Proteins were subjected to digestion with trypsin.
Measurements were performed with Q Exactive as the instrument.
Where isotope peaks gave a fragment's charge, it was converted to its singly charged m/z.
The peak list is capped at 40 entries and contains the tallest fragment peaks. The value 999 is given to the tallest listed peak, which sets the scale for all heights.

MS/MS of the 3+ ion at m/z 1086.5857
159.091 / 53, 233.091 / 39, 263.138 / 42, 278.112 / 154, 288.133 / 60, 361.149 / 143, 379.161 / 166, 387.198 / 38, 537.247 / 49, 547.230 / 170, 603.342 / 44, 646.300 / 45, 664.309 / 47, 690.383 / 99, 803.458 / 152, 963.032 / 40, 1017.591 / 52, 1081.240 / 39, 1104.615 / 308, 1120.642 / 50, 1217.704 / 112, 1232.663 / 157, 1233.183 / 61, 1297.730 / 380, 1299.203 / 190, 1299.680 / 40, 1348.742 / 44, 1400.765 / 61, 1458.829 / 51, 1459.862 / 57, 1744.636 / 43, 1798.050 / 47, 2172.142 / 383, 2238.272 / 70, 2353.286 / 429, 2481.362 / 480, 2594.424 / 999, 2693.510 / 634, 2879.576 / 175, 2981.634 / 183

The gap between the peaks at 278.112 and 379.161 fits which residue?
Observed difference: 101.049. Matching residue: threonine (T). Residue mass: 101.048.

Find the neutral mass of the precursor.
From (m/z − 1.00728) × 3 we get 3256.735 Da.

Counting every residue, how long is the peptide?
Peptide length = 29 residues.

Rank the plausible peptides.
YNTWVLQDTVLESHLQLLSTILSSAQGLK
How sure: 99%

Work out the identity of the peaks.
y24 at 2594.424, y25 at 2693.510, y23 at 2481.362, y22 at 2353.286, y24++ at 1297.730, y11 at 1104.615, y26 at 2879.576, b4-H2O at 547.230, b3 at 379.161, y23-NH3++ at 1232.663, b2 at 278.112, y8 at 803.458, b3-H2O at 361.149, y12 at 1217.704, y7 at 690.383, y21 at 2238.272, internal TW at 288.133, imm. W at 159.091, y10 at 1017.591, y14 at 1458.829, b5 at 664.309, b5-H2O at 646.300, y6 at 603.342, y18++ at 963.032, internal TWV at 387.198

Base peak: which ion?
The peak at m/z 2594.424 is the ion y24, which here means the last 24 residues (LQDTVLESHLQLLSTILSSAQGLK), charge 1+.

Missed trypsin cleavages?
It has none.